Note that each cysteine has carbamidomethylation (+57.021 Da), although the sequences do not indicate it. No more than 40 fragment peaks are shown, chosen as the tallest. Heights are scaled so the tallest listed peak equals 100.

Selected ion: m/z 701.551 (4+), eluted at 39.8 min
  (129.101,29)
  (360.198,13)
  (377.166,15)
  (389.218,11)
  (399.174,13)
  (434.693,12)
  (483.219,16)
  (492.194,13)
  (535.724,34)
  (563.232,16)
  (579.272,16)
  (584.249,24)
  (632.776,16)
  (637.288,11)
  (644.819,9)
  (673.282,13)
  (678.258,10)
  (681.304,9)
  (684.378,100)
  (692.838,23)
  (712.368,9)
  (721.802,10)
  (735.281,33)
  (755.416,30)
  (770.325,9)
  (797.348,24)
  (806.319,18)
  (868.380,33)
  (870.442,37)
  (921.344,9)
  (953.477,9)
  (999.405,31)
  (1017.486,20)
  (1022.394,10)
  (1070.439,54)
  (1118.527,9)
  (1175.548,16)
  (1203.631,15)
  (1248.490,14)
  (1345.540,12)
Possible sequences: {"SDPTRDPDDAPPPPPPETDAGDADKDD": "99%"}
Chemical formula: C115H171N31O51
Calculated monoisotopic mass: 2802.1740 Da
Share of listed intensity explained: 45%
Cleavages seen: 15 of 26
Source protein: Outer envelope membrane protein (OM14, Q41041)
Precursor neutral mass: 2802.175 Da
Stretches of unproven order: S1-D9, P16-E17, K25-D27
Peak labels: 377.166 y3, 492.194 y4, 563.232 y5, 678.258 y6, 735.281 y7, 806.319 y8, 921.344 y9, 1022.394 y10, 1248.490 y12, 1345.540 y13, 721.802 y14^2, 770.325 y15^2, 999.405 b9, 1070.439 b10, 535.724 b10^2, 584.249 b11^2, 632.776 b12^2, 681.304 b13^2, 389.218 PPPP internal, 637.288 PPPETD internal

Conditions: The material is from Lathyrus oleraceus. Sample details: material: chloroplast membrane fraction; extract: sucrose gradient membrane fraction, in-gel tryptic digest. Peptides were generated by digestion with trypsin. MS used: Orbitrap Eclipse.